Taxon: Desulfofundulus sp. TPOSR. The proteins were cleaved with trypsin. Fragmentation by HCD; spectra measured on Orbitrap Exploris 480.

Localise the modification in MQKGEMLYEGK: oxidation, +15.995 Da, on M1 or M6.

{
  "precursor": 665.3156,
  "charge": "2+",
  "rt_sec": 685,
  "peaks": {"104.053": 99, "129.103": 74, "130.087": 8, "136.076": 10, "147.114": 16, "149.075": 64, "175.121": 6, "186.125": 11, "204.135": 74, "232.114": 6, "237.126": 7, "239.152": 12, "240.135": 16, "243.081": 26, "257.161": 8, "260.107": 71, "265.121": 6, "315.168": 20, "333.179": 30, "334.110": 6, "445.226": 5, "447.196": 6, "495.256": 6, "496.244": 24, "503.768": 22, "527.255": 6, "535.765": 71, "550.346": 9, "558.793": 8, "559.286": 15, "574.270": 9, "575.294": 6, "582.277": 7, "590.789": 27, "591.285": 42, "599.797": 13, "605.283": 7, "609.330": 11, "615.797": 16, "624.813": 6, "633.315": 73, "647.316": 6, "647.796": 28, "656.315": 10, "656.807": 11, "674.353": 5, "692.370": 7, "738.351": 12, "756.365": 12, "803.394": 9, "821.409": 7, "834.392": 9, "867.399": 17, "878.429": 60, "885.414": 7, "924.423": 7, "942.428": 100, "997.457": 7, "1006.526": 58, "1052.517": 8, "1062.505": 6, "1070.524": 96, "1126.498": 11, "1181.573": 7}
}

The modification sits at M6, so the peptide is MQKGEM(+15.99)LYEGK. The assignment to M6 agrees with b2 at 260.107, y8 at 942.428 and y9 at 1070.524, while the assignment to M1 does not.

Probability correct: 99%
Fragment annotation: 104.053 is immonium M | 129.103 is y1-H2O | 130.087 is y1-NH3 | 136.076 is immonium Y | 147.114 is y1 | 186.125 is y2-H2O | 204.135 is y2 | 232.114 is a2 | 243.081 is b2-NH3 | 257.161 is int QK | 260.107 is b2 | 315.168 is y3-H2O | 333.179 is y3 | 334.110 is int GEM(+15.99) | 445.226 is b4 | 447.196 is int GEM(+15.99)L | 496.244 is y4 | 503.768 is y9-CH4SO++ | 527.255 is y9-NH3++ | 535.765 is y9++ | 574.270 is b5 | 590.789 is y10-H2O++ | 591.285 is y10-NH3++ | 599.797 is y10++ | 609.330 is y5 | 633.315 is prec-CH4SO++ | 656.315 is prec-H2O++ | 656.807 is prec-NH3++ | 692.370 is y6-CH4SO | 738.351 is y6-H2O | 756.365 is y6 | 821.409 is y7-CH4SO | 834.392 is b7 | 867.399 is y7-H2O | 878.429 is y8-CH4SO | 885.414 is y7 | 924.423 is y8-H2O | 942.428 is y8 | 997.457 is b8 | 1006.526 is y9-CH4SO | 1052.517 is y9-H2O | 1062.505 is b9-CH4SO | 1070.524 is y9 | 1126.498 is b9